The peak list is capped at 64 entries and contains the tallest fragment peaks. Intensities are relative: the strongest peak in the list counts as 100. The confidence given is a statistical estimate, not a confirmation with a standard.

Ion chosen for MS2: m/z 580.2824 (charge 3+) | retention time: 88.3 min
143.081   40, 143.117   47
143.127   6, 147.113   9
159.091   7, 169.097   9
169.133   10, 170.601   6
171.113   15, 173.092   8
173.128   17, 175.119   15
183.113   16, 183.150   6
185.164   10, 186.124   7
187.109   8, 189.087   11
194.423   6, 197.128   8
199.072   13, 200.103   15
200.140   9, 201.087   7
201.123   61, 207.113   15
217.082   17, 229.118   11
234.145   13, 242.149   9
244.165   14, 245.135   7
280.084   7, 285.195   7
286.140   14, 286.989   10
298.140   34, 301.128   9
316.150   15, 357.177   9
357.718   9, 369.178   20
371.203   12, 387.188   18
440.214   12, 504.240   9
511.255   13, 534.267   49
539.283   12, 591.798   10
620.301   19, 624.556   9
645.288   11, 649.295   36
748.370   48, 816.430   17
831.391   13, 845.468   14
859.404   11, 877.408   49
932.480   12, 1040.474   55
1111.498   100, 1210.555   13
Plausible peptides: {"AAGLDTVAYEVDYHSK": "confident"}
PTMs: none; Formula: C77H115N19O27; Theoretical neutral mass: 1737.8210 Da; Mass error: +2.5 ppm; Protein: LPS export ABC transporter permease LptG (B9G79_05515, A0A1Z3N6G8); Residues: 261-276
Annotation:
147.113	y1
234.145	y2
371.203	y3
534.267	y4
649.295	y5
748.370	y6
877.408	y7
1040.474	y8
1111.498	y9
1210.555	y10
143.081	b2
200.103	b3
316.150	y5-H2O^2+
859.404	y7-H2O
511.255	b6-H2O
143.117	internal-GL-CO
171.113	internal-GL
173.128	internal-TV-CO
183.113	internal-TV-H2O
189.087	internal-DT-CO
199.072	internal-DT-H2O
201.123	internal-TV
217.082	internal-DT
229.118	internal-LD
242.149	internal-AGL
286.140	internal-GLD
301.128	internal-YH
357.177	internal-AGLD
387.188	internal-GLDT

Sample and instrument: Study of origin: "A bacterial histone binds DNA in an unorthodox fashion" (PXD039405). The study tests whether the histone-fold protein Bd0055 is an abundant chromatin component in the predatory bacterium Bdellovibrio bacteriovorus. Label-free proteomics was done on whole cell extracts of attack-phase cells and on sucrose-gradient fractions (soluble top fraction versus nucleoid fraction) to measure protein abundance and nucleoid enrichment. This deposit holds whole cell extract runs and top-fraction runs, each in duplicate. Sample details: organism: Bdellovibrio bacteriovorus; material: cells; extract: whole cell extract; method: Q Exactive, HCD, 120 min gradient. Cleavage enzyme: trypsin. Fragmented using HCD.